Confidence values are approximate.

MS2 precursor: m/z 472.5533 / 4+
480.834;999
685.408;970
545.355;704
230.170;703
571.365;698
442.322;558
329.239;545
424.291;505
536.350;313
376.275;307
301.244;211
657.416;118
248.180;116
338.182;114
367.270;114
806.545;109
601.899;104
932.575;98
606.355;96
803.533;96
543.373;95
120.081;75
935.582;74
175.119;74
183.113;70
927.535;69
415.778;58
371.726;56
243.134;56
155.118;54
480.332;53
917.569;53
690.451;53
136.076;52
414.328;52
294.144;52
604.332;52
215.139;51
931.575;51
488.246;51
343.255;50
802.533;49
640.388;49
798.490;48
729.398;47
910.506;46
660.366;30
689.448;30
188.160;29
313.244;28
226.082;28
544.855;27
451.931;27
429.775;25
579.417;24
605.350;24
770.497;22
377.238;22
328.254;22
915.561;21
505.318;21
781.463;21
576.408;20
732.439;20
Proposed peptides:
1. (tmt)-VLENIELNK(tmt)K(tmt) [very high]
Modified residues: a TMT 6/10/11-plex tag on the N-terminus, a TMT 6/10/11-plex tag on K9 and a TMT 6/10/11-plex tag on K10
Elemental formula: C77[13C]12H154N17[15N]3O23
Error: +1.7 ppm
Intensity explained: 78%
Bonds covered: 9 of 9
Protein match: Eukaryotic translation initiation factor 3 subunit L (EIF3L, Q9Y262)
Assigned peaks: 215.139: internal-LE-CO, 230.170: tag ion, 243.134: internal-LE, 301.244: a1+, 329.239: b1+, 367.270: y2++, 376.275: y1+, 414.328: a2+, 415.778: y3-NH3++, 424.291: y3++, 442.322: b2+, 480.834: y4++, 536.350: y5-H2O++, 543.373: a3+, 545.355: y5++, 571.365: b3+, 601.899: y6++, 657.416: a4+, 685.408: b4+, 770.497: a5+, 781.463: b5-NH3+, 798.490: b5+, 910.506: b6-NH3+, 927.535: b6+

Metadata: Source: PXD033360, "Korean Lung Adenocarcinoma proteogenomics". Species of origin: Homo sapiens. Recorded for this sample: material: lung tissue; clinical group: never-smoker lung adenocarcinoma without EGFR or ALK alteration; extract: tryptic peptides, high-pH reversed-phase fraction, global proteome; fraction: 12. Cleavage enzyme: trypsin. MS instrument: Q Exactive | fragmentation: HCD.